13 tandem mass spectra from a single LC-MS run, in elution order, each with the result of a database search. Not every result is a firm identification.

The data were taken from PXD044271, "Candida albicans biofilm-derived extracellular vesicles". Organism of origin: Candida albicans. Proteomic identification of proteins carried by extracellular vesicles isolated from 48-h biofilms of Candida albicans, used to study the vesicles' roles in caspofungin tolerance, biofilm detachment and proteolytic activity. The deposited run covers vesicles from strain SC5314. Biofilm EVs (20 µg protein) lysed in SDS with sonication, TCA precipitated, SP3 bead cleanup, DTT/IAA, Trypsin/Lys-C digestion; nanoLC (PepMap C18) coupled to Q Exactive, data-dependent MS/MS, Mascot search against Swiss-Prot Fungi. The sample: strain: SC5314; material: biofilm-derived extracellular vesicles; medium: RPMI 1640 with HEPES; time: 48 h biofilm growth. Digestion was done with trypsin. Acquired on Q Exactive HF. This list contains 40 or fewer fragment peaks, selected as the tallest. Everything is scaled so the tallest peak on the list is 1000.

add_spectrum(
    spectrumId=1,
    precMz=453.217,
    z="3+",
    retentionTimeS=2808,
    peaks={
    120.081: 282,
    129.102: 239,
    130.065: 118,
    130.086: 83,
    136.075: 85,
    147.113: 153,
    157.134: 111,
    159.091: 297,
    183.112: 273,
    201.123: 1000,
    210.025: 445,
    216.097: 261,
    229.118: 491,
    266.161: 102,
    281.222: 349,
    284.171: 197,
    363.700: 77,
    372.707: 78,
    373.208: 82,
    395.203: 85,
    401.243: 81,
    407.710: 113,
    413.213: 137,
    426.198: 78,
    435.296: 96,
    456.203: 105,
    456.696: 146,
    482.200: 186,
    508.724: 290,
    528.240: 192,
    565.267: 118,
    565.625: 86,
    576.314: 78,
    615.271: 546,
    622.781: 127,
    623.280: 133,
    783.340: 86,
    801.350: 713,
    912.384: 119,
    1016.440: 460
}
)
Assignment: LDISQWSDEHK - firm, 99%
Mods: none
Theoretical neutral mass: 1356.6310 Da
Intensity explained: 70%
Cleavages seen: 9 of 10
From protein: Glucan 1,3-beta-glucosidase (XOG1, P29717)
Interpreted peaks: 129.102 y1-H2O, 130.086 y1-NH3, 147.113 y1, 159.091 immonium W, 201.123 a2, 216.097 SQ internal, 229.118 b2, 266.161 y2-H2O, 284.171 y2, 395.203 y3-H2O, 413.213 y3, 456.203 y7-H2O^2, 456.696 y7-NH3^2, 508.724 y8^2, 528.240 y4, 565.267 y9^2, 615.271 y5, 622.781 y10^2, 623.280 y10^2+i, 783.340 y6-H2O, 801.350 y6, 912.384 y7-NH3, 1016.440 y8

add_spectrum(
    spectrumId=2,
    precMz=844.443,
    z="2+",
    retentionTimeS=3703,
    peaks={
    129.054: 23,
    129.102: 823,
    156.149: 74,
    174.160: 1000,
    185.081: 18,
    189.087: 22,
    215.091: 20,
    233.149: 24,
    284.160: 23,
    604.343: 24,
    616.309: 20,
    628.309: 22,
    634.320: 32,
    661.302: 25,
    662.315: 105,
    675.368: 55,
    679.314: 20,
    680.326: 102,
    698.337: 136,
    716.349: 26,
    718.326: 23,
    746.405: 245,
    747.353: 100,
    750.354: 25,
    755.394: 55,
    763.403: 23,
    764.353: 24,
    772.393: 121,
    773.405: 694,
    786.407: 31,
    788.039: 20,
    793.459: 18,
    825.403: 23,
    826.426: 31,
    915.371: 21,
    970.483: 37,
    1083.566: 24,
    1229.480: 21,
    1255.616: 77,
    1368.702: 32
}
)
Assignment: KVLAGEEDQLGDISTL - good, 90%
Mods: none
Theoretical neutral mass: 1686.8676 Da
Intensity explained: 6%
Cleavages seen: 5 of 15
Interpreted peaks: 233.149 y2, 628.309 b12^2, 825.403 b8-NH3, 970.483 b9, 1083.566 b10, 1255.616 b12, 1368.702 b13

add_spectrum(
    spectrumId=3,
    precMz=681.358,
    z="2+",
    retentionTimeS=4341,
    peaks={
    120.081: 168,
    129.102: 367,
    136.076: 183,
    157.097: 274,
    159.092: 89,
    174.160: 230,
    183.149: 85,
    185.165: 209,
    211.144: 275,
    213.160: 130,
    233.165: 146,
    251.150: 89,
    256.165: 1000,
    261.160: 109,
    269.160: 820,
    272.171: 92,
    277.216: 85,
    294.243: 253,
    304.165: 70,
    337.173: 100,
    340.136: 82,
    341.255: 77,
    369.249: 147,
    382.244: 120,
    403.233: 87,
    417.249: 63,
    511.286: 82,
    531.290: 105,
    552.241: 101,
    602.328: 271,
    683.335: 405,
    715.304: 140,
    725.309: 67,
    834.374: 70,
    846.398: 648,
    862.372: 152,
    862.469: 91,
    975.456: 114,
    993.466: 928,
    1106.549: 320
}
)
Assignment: GVVIFYGDEIHI - firm, 99%
Mods: none
Theoretical neutral mass: 1360.7027 Da
Intensity explained: 72%
Cleavages seen: 8 of 11
From protein: glucan endo-1,3-beta-D-glucosidase (FOB64_000607, A0A8H6F743)
Interpreted peaks: 120.081 immonium F, 129.102 a2, 136.076 immonium Y, 157.097 b2, 185.165 VI-CO internal, 213.160 VI internal, 233.165 IF-CO internal, 251.150 y2-H2O, 256.165 b3, 261.160 IF internal, 269.160 y2, 341.255 a4, 369.249 b4, 382.244 y3, 511.286 y4, 683.335 y6, 846.398 y7, 975.456 y8-H2O, 993.466 y8, 1106.549 y9

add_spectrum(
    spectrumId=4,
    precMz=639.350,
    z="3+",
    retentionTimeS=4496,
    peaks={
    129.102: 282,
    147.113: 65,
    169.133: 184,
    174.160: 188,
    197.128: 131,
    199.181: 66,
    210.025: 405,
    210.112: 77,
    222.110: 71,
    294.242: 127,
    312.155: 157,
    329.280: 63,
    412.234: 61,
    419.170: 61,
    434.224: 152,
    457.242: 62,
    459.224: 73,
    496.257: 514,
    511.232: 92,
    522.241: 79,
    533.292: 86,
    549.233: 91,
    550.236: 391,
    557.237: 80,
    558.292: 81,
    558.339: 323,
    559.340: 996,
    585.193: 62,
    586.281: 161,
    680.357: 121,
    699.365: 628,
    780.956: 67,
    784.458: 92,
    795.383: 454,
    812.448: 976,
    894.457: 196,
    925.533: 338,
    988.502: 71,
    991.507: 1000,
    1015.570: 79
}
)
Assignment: KN[Deamidated]NVELILPVDFVTADK - tentative, 55%; KNN[Deamidated]VELILPVDFVTADK - tentative, 40%
From protein: Phosphoglycerate kinase (PGK1, P46273)
Interpreted peaks (first sequence): 129.102 y1-H2O, 147.113 y1, 169.133 PV-CO internal, 197.128 PV internal, 312.155 PVD internal, 434.224 y4, 457.242 b4, 459.224 PVDF internal, 496.257 y9^2, 533.292 y5, 558.292 PVDFV internal, 586.281 b5, 680.357 y6, 699.365 b6, 784.458 a7, 795.383 y7, 812.448 b7, 894.457 y8, 925.533 b8, 991.507 y9

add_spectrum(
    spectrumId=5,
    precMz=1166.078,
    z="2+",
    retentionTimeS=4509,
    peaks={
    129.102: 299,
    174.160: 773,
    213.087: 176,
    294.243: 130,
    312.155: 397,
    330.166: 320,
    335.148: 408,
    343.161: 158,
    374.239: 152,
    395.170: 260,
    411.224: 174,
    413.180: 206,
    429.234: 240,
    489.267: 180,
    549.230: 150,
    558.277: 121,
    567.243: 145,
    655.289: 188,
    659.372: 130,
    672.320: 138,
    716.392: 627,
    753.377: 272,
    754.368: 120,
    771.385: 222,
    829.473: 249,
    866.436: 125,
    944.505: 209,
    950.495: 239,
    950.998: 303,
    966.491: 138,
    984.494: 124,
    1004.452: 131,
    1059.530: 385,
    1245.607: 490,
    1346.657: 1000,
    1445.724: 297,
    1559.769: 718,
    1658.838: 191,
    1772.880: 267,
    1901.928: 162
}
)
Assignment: ETVVENVNVTWDDIGGLDNIK as its M+1 isotope - firm, 99%
Mods: none
Theoretical neutral mass: 2329.1438 Da
Intensity explained: 74%
Cleavages seen: 15 of 20
From protein: AAA family ATPase (CDC48, Q59WG3)
Interpreted peaks: 129.102 y1-H2O, 213.087 b2-H2O, 312.155 b3-H2O, 330.166 b3, 343.161 VEN internal, 374.239 y3, 411.224 b4-H2O, 429.234 b4, 489.267 y4, 558.277 b5, 655.289 b6-NH3, 659.372 y6, 672.320 b6, 716.392 y7, 753.377 b7-H2O, 754.368 b7-NH3, 771.385 b7, 829.473 y8, 944.505 y9, 966.491 b9-H2O, 984.494 b9, 1059.530 y10, 1245.607 y11, 1346.657 y12, 1445.724 y13, 1559.769 y14, 1658.838 y15, 1772.880 y16, 1901.928 y17

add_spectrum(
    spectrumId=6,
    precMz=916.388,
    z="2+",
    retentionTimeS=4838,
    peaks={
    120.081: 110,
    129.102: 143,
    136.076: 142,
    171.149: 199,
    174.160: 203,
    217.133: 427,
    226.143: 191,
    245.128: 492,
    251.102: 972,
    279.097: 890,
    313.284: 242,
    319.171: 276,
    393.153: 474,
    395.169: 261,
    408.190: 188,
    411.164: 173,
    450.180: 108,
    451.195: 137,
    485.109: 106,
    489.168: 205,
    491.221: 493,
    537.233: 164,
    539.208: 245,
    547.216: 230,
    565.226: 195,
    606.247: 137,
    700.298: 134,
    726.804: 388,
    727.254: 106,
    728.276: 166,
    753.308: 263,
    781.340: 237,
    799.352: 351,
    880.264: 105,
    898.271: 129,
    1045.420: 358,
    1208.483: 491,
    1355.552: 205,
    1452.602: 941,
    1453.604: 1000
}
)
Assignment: DYVPFYEYFDGDSGR as its M+2 isotope - firm, 99%
Mods: none
Theoretical neutral mass: 1828.7580 Da
Intensity explained: 67%
Cleavages seen: 9 of 14
From protein: Mannosyl-oligosaccharide glucosidase (CAALFM_C303410CA, Q5AED0)
Interpreted peaks: 120.081 immonium F, 136.076 immonium Y, 217.133 PF-CO internal, 245.128 PF internal, 251.102 a2, 279.097 b2, 319.171 y3, 408.190 PFY internal, 450.180 y8-NH3^2, 491.221 y5, 537.233 PFYE internal, 606.247 y6, 700.298 PFYEY internal, 726.804 y12^2, 753.308 y7, 1045.420 y9, 1208.483 y10, 1355.552 y11, 1452.602 y12, 1453.604 y12+i

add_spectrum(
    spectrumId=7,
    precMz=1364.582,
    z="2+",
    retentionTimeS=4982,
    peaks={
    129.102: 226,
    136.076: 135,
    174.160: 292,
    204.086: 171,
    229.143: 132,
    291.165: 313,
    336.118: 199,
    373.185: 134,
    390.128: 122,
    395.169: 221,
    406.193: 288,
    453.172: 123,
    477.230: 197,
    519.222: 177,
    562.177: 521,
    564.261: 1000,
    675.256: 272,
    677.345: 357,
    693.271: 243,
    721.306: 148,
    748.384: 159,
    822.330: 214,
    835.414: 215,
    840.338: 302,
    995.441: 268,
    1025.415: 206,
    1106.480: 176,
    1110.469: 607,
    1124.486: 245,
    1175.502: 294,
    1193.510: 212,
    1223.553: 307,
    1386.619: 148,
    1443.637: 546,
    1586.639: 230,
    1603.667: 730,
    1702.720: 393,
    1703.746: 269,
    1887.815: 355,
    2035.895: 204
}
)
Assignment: EDYGDLFGQVC[Carbamidomethyl]GYIDC[Carbamidomethyl]SAISADGSK as its M+1 isotope - firm, 99%
Mods: carbamidomethylation on C11 and carbamidomethylation on C16
Theoretical neutral mass: 2726.1476 Da
Intensity explained: 76%
Cleavages seen: 16 of 24
From protein: pH-responsive protein 1 (PHR1, P43076)
Interpreted peaks: 129.102 y1-H2O, 136.076 immonium Y, 291.165 y3, 336.118 DYG internal, 390.128 b3-H2O, 406.193 y4, 477.230 y5, 562.177 b5-H2O, 564.261 y6, 675.256 b6-H2O, 677.345 y7, 693.271 b6, 748.384 y8, 822.330 b7-H2O, 835.414 y9, 840.338 b7, 995.441 y10, 1025.415 b9, 1106.480 b10-H2O, 1110.469 y11, 1124.486 b10, 1223.553 y12, 1386.619 y13, 1443.637 y14, 1586.639 y15-NH3, 1603.667 y15, 1887.815 y18

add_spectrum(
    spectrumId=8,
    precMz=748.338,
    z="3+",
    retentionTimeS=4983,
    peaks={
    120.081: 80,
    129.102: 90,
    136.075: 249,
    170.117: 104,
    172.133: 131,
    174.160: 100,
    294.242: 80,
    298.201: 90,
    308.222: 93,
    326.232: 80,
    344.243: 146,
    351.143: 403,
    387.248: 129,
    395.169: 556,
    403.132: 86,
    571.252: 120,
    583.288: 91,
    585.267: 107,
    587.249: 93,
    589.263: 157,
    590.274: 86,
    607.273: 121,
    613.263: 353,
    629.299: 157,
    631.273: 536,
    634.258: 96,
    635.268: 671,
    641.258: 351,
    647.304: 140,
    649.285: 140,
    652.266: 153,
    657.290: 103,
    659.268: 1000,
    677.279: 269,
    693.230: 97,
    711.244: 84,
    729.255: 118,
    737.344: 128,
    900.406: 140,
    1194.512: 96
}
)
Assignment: MTDVWSGGIVYMYFEEANK as its M+3 isotope - good, 85%
Mods: none
Theoretical neutral mass: 2238.9966 Da
Intensity explained: 11%
Cleavages seen: 4 of 18
From protein: pH-responsive protein 1 (PHR1, P43076)
Interpreted peaks: 120.081 immonium F, 129.102 y1-H2O, 136.075 immonium Y, 590.274 y5, 737.344 y6, 900.406 y7, 1194.512 y9

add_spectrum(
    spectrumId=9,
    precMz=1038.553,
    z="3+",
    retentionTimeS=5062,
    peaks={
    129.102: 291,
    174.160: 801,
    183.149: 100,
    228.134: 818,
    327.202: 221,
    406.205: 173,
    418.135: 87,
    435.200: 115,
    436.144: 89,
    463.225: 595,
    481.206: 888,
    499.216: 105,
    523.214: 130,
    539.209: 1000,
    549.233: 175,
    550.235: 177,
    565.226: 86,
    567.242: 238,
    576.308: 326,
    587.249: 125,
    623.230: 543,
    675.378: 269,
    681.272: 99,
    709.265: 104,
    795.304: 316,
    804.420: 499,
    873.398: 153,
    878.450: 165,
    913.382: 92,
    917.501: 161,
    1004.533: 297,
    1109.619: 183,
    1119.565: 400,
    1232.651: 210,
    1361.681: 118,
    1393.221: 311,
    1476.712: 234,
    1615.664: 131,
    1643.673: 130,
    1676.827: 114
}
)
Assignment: INVPIETALKDAGITVDELDSIEVIGGSSR as its M+2 isotope - good, 90%
Mods: none
Theoretical neutral mass: 3110.6347 Da
Intensity explained: 43%
Cleavages seen: 14 of 29
From protein: Heat shock protein homolog SSE1 (MSI3, Q96VB9)
Interpreted peaks: 228.134 b2, 327.202 b3, 406.205 y4, 463.225 y5, 576.308 y6, 675.378 y7, 804.420 y8, 917.501 y9, 1004.533 y10, 1119.565 y11, 1232.651 y12, 1361.681 y13, 1393.221 y27^2, 1476.712 y14, 1676.827 y16

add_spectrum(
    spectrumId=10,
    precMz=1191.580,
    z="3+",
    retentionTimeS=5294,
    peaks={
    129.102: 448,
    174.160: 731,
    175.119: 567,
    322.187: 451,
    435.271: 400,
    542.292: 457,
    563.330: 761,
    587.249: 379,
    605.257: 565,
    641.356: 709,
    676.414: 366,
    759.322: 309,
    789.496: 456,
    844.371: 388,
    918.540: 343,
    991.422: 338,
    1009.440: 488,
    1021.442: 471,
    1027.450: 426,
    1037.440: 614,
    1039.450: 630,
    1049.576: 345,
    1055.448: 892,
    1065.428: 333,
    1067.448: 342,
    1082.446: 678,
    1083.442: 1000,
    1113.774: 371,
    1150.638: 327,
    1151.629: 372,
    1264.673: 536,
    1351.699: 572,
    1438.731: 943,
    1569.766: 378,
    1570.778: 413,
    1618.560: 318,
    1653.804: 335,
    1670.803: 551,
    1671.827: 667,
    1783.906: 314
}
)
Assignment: KDNALVVDDATNDDNSVITMSSNTMELLQLFR as its M+3 isotope - firm, 99%
Mods: none
Theoretical neutral mass: 3568.7025 Da
Intensity explained: 48%
Cleavages seen: 18 of 31
From protein: AAA family ATPase (CDC48, Q59WG3)
Interpreted peaks: 175.119 y1, 322.187 y2, 435.271 y3, 542.292 b5, 563.330 y4, 641.356 b6, 676.414 y5, 789.496 y6, 844.371 b16^2, 918.540 y7, 1049.576 y8, 1150.638 y9, 1264.673 y10, 1351.699 y11, 1438.731 y12, 1569.766 y13, 1570.778 y13+i, 1653.804 y14-NH3, 1670.803 y14, 1783.906 y15

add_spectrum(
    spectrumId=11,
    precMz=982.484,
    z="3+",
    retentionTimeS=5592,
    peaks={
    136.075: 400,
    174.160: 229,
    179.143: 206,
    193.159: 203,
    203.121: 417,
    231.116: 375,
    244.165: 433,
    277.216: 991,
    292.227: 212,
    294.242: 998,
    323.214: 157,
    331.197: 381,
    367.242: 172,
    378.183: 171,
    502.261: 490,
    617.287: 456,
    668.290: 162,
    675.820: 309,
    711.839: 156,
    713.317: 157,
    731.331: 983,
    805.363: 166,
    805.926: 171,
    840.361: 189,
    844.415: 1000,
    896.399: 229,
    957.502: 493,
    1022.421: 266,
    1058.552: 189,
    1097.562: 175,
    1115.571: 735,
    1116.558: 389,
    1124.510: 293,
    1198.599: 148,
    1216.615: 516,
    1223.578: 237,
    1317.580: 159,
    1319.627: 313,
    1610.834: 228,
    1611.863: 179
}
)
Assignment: YVGGSVEASC[Carbamidomethyl]ALGVADAIVDLVESGETM[Oxidation]K as its M+2 isotope - tentative, 60%
Interpreted peaks: 136.075 immonium Y, 331.197 y3-CH4SO, 668.290 y6, 896.399 y8, 1124.510 y10, 1223.578 y11, 1319.627 y12-NH3

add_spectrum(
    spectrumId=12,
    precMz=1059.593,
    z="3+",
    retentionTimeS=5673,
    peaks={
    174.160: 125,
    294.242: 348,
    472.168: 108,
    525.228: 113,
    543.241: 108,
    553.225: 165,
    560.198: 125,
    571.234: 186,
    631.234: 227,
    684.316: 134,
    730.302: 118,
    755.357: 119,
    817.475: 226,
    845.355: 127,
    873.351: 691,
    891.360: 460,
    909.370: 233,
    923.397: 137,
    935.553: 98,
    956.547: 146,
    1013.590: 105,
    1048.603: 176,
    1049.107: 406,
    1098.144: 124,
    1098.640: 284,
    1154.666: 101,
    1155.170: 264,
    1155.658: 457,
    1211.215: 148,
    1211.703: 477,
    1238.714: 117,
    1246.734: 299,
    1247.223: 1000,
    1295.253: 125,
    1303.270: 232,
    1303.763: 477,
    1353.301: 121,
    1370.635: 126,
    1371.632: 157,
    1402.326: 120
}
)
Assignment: SDN[Deamidated]GPVLALNVALSTLVRPVINNGVISLNSK as its M+1 isotope - tentative, 50%; SDNGPVLALNVALSTLVRPVINN[Deamidated]GVISLNSK as its M+1 isotope - speculative, 10%
Interpreted peaks (first sequence): 472.168 b5, 543.241 a6, 553.225 b6-H2O, 571.234 b6, 684.316 b7, 755.357 b8, 817.475 y8, 1154.666 y22^2, 1155.170 y22^2+i, 1211.215 y23^2, 1246.734 y24^2, 1303.270 y25^2, 1303.763 y25^2+i

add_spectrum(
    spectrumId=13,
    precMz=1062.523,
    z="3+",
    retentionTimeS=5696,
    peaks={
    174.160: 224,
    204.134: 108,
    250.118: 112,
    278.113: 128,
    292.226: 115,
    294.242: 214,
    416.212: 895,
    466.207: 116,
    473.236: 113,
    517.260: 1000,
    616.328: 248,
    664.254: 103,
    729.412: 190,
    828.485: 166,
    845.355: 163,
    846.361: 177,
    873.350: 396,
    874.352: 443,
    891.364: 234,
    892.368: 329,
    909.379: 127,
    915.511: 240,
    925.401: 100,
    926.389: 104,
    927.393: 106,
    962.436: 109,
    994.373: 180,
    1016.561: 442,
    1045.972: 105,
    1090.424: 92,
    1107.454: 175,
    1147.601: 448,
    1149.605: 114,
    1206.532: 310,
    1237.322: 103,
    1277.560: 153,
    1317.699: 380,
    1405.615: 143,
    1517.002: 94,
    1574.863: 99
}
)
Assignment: NYDGDVQSDIVAQGFGSLGLMTSVLVTPDGK as its M+2 isotope - firm, 99%
Mods: none
Theoretical neutral mass: 3182.5442 Da
Intensity explained: 61%
Cleavages seen: 17 of 30
From protein: Isocitrate dehydrogenase [NADP] (IDP2, A0A1D8PS79)
Interpreted peaks: 204.134 y2, 250.118 a2, 278.113 b2, 416.212 y4, 517.260 y5, 616.328 y6, 664.254 b6, 729.412 y7, 828.485 y8, 915.511 y9, 994.373 b9, 1016.561 y10, 1090.424 b10-NH3, 1107.454 b10, 1147.601 y11, 1206.532 b11, 1277.560 b12, 1317.699 y13, 1405.615 b13